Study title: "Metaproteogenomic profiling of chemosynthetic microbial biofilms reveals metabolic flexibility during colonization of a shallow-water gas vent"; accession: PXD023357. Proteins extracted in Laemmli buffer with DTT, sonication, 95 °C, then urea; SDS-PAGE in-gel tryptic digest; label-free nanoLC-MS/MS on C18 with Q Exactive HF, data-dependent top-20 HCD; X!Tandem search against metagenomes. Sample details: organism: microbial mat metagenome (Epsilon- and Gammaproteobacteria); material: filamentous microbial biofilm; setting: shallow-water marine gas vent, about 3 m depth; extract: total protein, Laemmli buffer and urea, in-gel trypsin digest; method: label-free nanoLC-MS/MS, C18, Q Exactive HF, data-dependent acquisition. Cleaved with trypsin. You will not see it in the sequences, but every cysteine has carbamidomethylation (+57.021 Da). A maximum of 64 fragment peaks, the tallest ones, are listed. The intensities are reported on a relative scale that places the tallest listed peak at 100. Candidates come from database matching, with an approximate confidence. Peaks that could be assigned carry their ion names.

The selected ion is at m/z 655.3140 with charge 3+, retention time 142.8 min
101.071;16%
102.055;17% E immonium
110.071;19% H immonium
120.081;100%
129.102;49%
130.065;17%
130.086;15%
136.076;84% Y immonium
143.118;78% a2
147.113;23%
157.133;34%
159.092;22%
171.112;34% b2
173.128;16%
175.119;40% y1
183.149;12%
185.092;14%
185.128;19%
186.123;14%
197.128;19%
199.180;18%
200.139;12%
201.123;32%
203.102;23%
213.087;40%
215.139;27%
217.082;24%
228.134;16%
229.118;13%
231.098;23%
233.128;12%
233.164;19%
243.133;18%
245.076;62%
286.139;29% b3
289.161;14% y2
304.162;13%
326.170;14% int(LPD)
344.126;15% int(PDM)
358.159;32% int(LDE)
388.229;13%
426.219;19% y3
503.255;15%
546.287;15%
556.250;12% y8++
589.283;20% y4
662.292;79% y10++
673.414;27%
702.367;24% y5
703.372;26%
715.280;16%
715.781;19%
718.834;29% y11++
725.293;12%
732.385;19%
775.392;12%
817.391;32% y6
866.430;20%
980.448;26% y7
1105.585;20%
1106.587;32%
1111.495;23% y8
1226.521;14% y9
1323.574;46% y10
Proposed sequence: GLDEILPDMYDLYHNR (99%)
Modifications: none
Calculated monoisotopic mass: 1962.9146 Da
Explained intensity: 42%
Backbone bonds with an ion: 13 of 15
Residues the ladder does not order: G1-L2, E4-I5